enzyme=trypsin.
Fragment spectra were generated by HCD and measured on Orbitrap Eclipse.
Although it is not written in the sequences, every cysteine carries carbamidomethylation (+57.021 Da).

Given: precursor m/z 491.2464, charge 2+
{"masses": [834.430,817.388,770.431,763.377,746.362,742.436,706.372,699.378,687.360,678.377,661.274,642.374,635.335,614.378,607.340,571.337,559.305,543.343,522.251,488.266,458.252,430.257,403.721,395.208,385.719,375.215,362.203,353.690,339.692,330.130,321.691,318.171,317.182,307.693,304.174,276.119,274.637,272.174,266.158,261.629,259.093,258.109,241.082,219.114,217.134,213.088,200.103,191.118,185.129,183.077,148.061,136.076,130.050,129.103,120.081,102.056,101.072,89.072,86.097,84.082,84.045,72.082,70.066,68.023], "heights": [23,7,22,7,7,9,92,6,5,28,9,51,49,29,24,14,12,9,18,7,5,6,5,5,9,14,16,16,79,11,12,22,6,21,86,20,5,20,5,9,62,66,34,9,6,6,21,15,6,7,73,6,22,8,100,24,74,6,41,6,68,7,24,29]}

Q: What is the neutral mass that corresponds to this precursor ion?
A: Using (m/z − 1.00728) × 2, the mass is 980.478 Da.

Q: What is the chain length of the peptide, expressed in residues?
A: Residue count: 8.

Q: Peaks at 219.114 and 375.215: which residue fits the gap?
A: With a residue mass of 156.101, arginine (R) matches the gap of 156.101.

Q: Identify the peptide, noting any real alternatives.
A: FARM(+15.99)LAQE (prob. 0.99)

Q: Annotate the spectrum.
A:
ion	m/z
Imm-E-H2O	84.045
Imm-L/I	86.097
Imm-Q	101.072
Imm-E	102.056
Imm-F	120.081
y1-H2O	130.050
y1	148.061
LA internal	185.129
a2	191.118
AQ internal	200.103
b2	219.114
y2-H2O	258.109
y2-NH3	259.093
b4++	261.629
y2	276.119
b5++	318.171
y3-NH3	330.130
b6++	353.690
b3	375.215
b4-CH4SO	458.252
ARM(+15.99)L internal	488.266
b4	522.251
b5-CH4SO	571.337
a5	607.340
b5	635.335
b6-CH4SO	642.374
a6	678.377
y6-CH4SO	699.378
b6	706.372
y6	763.377
b7-CH4SO	770.431
b7	834.430

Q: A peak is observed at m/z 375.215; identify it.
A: m/z 375.215 is b3: the first 3 residues (FAR), charge 1+.

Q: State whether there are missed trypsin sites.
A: No cut occurred after R3, so the count is 1.

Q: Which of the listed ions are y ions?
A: y1, y2 and y6.

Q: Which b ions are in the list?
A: b2, b3, b4, b5, b6 and b7.